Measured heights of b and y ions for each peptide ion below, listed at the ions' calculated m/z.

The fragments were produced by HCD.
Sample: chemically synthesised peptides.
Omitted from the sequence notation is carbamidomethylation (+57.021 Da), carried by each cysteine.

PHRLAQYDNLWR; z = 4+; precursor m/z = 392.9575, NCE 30
mass=175.119, height=47 <y1>
mass=181.103, height=1 <y2²⁺>
mass=235.119, height=8 <b2>
mass=237.645, height=2 <y3²⁺>
mass=288.174, height=8 <b5²⁺>
mass=352.204, height=40 <b6²⁺>
mass=361.198, height=100 <y2>
mass=391.220, height=5 <b3>
mass=433.735, height=10 <b7²⁺>
mass=474.282, height=11 <y3>
mass=491.249, height=30 <b8²⁺>
mass=491.257, height=30 <y11³⁺>
mass=548.270, height=11 <b9²⁺>
mass=575.341, height=12 <b5>
mass=588.325, height=4 <y4>
mass=703.400, height=14 <b6>
mass=866.463, height=2 <b7>
mass=981.490, height=9 <b8>

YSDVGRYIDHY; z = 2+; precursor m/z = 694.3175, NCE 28
mass=182.081, height=5 <y1>
mass=251.103, height=9 <b2>
mass=319.140, height=47 <y2>
mass=366.130, height=18 <b3>
mass=434.167, height=21 <y3>
mass=462.222, height=2 <y7²⁺>
mass=465.198, height=2 <b4>
mass=511.756, height=47 <y8²⁺>
mass=535.251, height=5 <b9²⁺>
mass=547.251, height=3 <y4>
mass=569.270, height=14 <y9²⁺>
mass=603.781, height=100 <b10²⁺>
mass=612.786, height=89 <y10²⁺>
mass=678.321, height=5 <b6>
mass=710.314, height=4 <y5>
mass=841.384, height=7 <b7>
mass=866.416, height=2 <y6>
mass=923.437, height=21 <y7>
mass=954.468, height=19 <b8>
mass=1022.505, height=8 <y8>
mass=1069.495, height=85 <b9>
mass=1137.532, height=11 <y9>
mass=1206.554, height=6 <b10>
mass=1224.564, height=10 <y10>

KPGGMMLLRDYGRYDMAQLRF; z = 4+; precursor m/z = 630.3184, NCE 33
mass=166.086, height=2 <y1>
mass=226.155, height=3 <b2>
mass=322.187, height=1 <y2>
mass=383.207, height=1 <y6²⁺>
mass=435.271, height=1 <y3>
mass=471.238, height=1 <b5>
mass=492.592, height=1 <b13³⁺>
mass=492.778, height=1 <b9²⁺>
mass=546.946, height=1 <b14³⁺>
mass=550.291, height=1 <b10²⁺>
mass=563.330, height=1 <y4>
mass=585.289, height=4 <b15³⁺>
mass=601.970, height=1 <y14³⁺>
mass=628.814, height=1 <y10²⁺>
mass=634.367, height=2 <y5>
mass=639.665, height=1 <y15³⁺>
mass=652.648, height=1 <b17³⁺>
mass=660.334, height=1 <b12²⁺>
mass=683.345, height=1 <y16³⁺>
mass=695.334, height=1 <b18³⁺>
mass=710.346, height=19 <y11²⁺>
mass=715.363, height=1 <b7>
mass=727.025, height=1 <y17³⁺>
mass=733.029, height=1 <b19³⁺>
mass=746.032, height=4 <y18³⁺>
mass=765.039, height=28 <y19³⁺>
mass=767.859, height=2 <y12²⁺>
mass=797.390, height=100 <y20³⁺>
mass=880.435, height=1 <y7>
mass=978.468, height=1 <b17²⁺>
mass=1043.498, height=1 <y8>

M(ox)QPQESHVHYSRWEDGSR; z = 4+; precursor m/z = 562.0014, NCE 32
mass=175.119, height=3 <y1>
mass=276.101, height=13 <b2>
mass=319.172, height=14 <y3>
mass=431.530, height=6 <y10³⁺>
mass=434.199, height=1 <y4>
mass=453.215, height=1 <y7²⁺>
mass=464.553, height=2 <y11³⁺>
mass=496.731, height=4 <y8²⁺>
mass=510.240, height=3 <y12³⁺>
mass=539.250, height=10 <y13³⁺>
mass=578.263, height=9 <y9²⁺>
mass=582.264, height=3 <y14³⁺>
mass=624.951, height=7 <y15³⁺>
mass=646.792, height=28 <y10²⁺>
mass=657.302, height=100 <y16³⁺>
mass=696.326, height=12 <y11²⁺>
mass=764.856, height=6 <y12²⁺>
mass=808.372, height=12 <y13²⁺>
mass=872.893, height=30 <y14²⁺>
mass=936.922, height=11 <y15²⁺>

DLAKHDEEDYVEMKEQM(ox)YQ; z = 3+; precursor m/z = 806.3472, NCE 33
mass=104.051, height=2 <imm M>
mass=147.076, height=100 <y1>
mass=229.118, height=15 <b2>
mass=300.155, height=3 <b3>
mass=310.140, height=18 <y2>
mass=340.672, height=1 <b6²⁺>
mass=405.193, height=4 <b7²⁺>
mass=469.714, height=4 <b8²⁺>
mass=527.228, height=18 <b9²⁺>
mass=565.309, height=3 <b5>
mass=608.759, height=10 <b10²⁺>
mass=658.294, height=3 <b11²⁺>
mass=680.336, height=8 <b6>
mass=722.815, height=2 <b12²⁺>
mass=938.421, height=2 <b8>
mass=973.412, height=4 <y7>
mass=1053.448, height=6 <b9>
mass=1054.451, height=5 <b17²⁺>
mass=1151.504, height=5 <y18²⁺>
mass=1216.512, height=3 <b10>
mass=1315.580, height=1 <b11>

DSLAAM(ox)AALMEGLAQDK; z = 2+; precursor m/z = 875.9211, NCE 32
mass=147.113, height=16 <y1>
mass=203.066, height=25 <b2>
mass=262.140, height=39 <y2>
mass=316.150, height=82 <b3>
mass=390.198, height=38 <y3>
mass=458.225, height=51 <b5>
mass=461.235, height=98 <y4>
mass=574.320, height=20 <y5>
mass=605.260, height=12 <b6>
mass=631.341, height=100 <y6>
mass=647.312, height=2 <y12²⁺>
mass=676.297, height=15 <b7>
mass=747.334, height=11 <b8>
mass=760.384, height=66 <y7>
mass=860.418, height=3 <b9>
mass=891.424, height=67 <y8>
mass=1004.508, height=72 <y9>
mass=1075.545, height=67 <y10>
mass=1146.582, height=66 <y11>
mass=1293.618, height=57 <y12>
mass=1364.655, height=60 <y13>
mass=1435.692, height=18 <y14>

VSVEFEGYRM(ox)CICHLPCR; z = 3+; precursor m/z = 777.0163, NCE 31
mass=175.119, height=22 <y1>
mass=187.108, height=81 <b2>
mass=415.219, height=17 <b4>
mass=421.692, height=5 <y6²⁺>
mass=432.202, height=67 <y3>
mass=545.286, height=32 <y4>
mass=682.345, height=30 <y5>
mass=744.336, height=33 <b12²⁺>
mass=791.349, height=6 <y11²⁺>
mass=819.860, height=49 <y12²⁺>
mass=842.376, height=27 <y6>
mass=884.381, height=45 <y13²⁺>
mass=949.423, height=7 <b15²⁺>
mass=957.915, height=88 <y14²⁺>
mass=1022.436, height=100 <y15²⁺>
mass=1071.971, height=34 <y16²⁺>
mass=1115.487, height=47 <y17²⁺>
mass=1115.491, height=47 <y8>

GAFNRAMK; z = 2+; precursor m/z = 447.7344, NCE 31
mass=129.066, height=29 <b2>
mass=147.113, height=62 <y1>
mass=273.643, height=3 <b5²⁺>
mass=276.134, height=4 <b3>
mass=278.153, height=14 <y2>
mass=309.161, height=5 <b6²⁺>
mass=310.171, height=3 <y5²⁺>
mass=349.190, height=7 <y3>
mass=383.705, height=74 <y6²⁺>
mass=419.224, height=39 <y7²⁺>
mass=505.292, height=11 <y4>
mass=546.278, height=24 <b5>
mass=617.315, height=48 <b6>
mass=619.334, height=71 <y5>
mass=748.356, height=68 <b7>
mass=766.403, height=100 <y6>

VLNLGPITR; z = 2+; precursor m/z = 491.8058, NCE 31
mass=175.119, height=4 <y1>
mass=213.160, height=27 <b2>
mass=243.655, height=2 <y4²⁺>
mass=272.166, height=1 <y5²⁺>
mass=276.167, height=3 <y2>
mass=327.203, height=30 <b3>
mass=328.708, height=1 <y6²⁺>
mass=385.730, height=1 <y7²⁺>
mass=389.251, height=1 <y3>
mass=440.287, height=2 <b4>
mass=442.272, height=2 <y8²⁺>
mass=486.303, height=27 <y4>
mass=497.308, height=1 <b5>
mass=543.325, height=84 <y5>
mass=656.409, height=31 <y6>
mass=770.452, height=100 <y7>
mass=883.536, height=10 <y8>

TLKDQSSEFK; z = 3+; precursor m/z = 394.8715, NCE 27
mass=147.113, height=25 <y1>
mass=215.139, height=14 <b2>
mass=255.632, height=3 <y4²⁺>
mass=294.181, height=61 <y2>
mass=299.148, height=2 <y5²⁺>
mass=337.179, height=2 <b6²⁺>
mass=423.224, height=10 <y3>
mass=458.261, height=4 <b4>
mass=484.738, height=100 <y8²⁺>
mass=510.256, height=38 <y4>
mass=541.280, height=53 <y9²⁺>
mass=586.320, height=4 <b5>
mass=597.288, height=27 <y5>
mass=725.346, height=12 <y6>
mass=840.373, height=54 <y7>
mass=889.426, height=2 <b8>
mass=968.468, height=2 <y8>

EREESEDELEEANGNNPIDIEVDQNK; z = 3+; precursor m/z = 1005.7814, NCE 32
mass=147.113, height=6 <y1>
mass=261.156, height=27 <y2>
mass=286.151, height=6 <b2>
mass=389.214, height=23 <y3>
mass=415.194, height=4 <b3>
mass=438.173, height=1 <b7²⁺>
mass=502.694, height=10 <b8²⁺>
mass=504.241, height=67 <y4>
mass=544.236, height=14 <b4>
mass=559.236, height=8 <b9²⁺>
mass=585.804, height=31 <y10²⁺>
mass=603.310, height=48 <y5>
mass=623.757, height=12 <b10²⁺>
mass=631.268, height=6 <b5>
mass=642.825, height=4 <y11²⁺>
mass=688.278, height=9 <b11²⁺>
mass=723.797, height=4 <b12²⁺>
mass=732.352, height=80 <y6>
mass=760.311, height=20 <b6>
mass=780.818, height=2 <b13²⁺>
mass=809.329, height=11 <b14²⁺>
mass=845.436, height=41 <y7>
mass=866.351, height=5 <b15²⁺>
mass=875.338, height=45 <b7>
mass=923.372, height=7 <b16²⁺>
mass=960.463, height=85 <y8>
mass=971.898, height=2 <b17²⁺>
mass=1004.380, height=73 <b8>
mass=1006.482, height=6 <y18²⁺>
mass=1073.547, height=19 <y9>
mass=1117.464, height=51 <b9>
mass=1170.600, height=100 <y10>
mass=1246.507, height=44 <b10>
mass=1284.643, height=16 <y11>
mass=1375.550, height=31 <b11>
mass=1398.686, height=4 <y12>
mass=1446.587, height=20 <b12>
mass=1455.707, height=9 <y13>
mass=1560.630, height=12 <b13>
mass=1569.750, height=4 <y14>
mass=1617.651, height=4 <b14>
mass=1640.787, height=3 <y15>
mass=1731.694, height=6 <b15>
mass=1845.737, height=7 <b16>

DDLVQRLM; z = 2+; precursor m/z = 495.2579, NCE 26
mass=150.058, height=9 <y1>
mass=231.061, height=22 <b2>
mass=263.142, height=4 <y2>
mass=274.155, height=1 <y4²⁺>
mass=323.689, height=3 <y5²⁺>
mass=344.145, height=54 <b3>
mass=364.190, height=9 <b6²⁺>
mass=380.231, height=13 <y6²⁺>
mass=419.243, height=16 <y3>
mass=420.732, height=1 <b7²⁺>
mass=443.214, height=11 <b4>
mass=547.302, height=100 <y4>
mass=571.272, height=1 <b5>
mass=646.370, height=70 <y5>
mass=727.373, height=9 <b6>
mass=759.455, height=17 <y6>
mass=840.457, height=9 <b7>

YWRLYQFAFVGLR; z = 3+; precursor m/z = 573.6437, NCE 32
mass=175.119, height=18 <y1>
mass=288.203, height=3 <y2>
mass=345.224, height=41 <y3>
mass=350.150, height=3 <b2>
mass=391.703, height=3 <b5²⁺>
mass=444.293, height=48 <y4>
mass=455.732, height=9 <b6²⁺>
mass=506.251, height=8 <b3>
mass=529.266, height=3 <b7²⁺>
mass=591.361, height=100 <y5>
mass=619.335, height=10 <b4>
mass=662.398, height=56 <y6>
mass=685.391, height=15 <y11²⁺>
mass=778.430, height=16 <y12²⁺>
mass=782.398, height=17 <b5>
mass=809.467, height=41 <y7>
mass=910.457, height=35 <b6>
mass=937.525, height=6 <y8>
mass=1057.525, height=11 <b7>
mass=1128.562, height=13 <b8>
mass=1275.631, height=3 <b9>

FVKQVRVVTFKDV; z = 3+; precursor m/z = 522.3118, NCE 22
mass=118.086, height=12 <y1>
mass=233.113, height=33 <y2>
mass=247.144, height=23 <b2>
mass=379.737, height=6 <b6²⁺>
mass=482.285, height=4 <y8²⁺>
mass=595.848, height=15 <y10²⁺>
mass=602.864, height=18 <b10²⁺>
mass=609.324, height=6 <y5>
mass=659.896, height=100 <y11²⁺>
mass=666.911, height=59 <b11²⁺>
mass=709.430, height=11 <y12²⁺>
mass=724.425, height=10 <b12²⁺>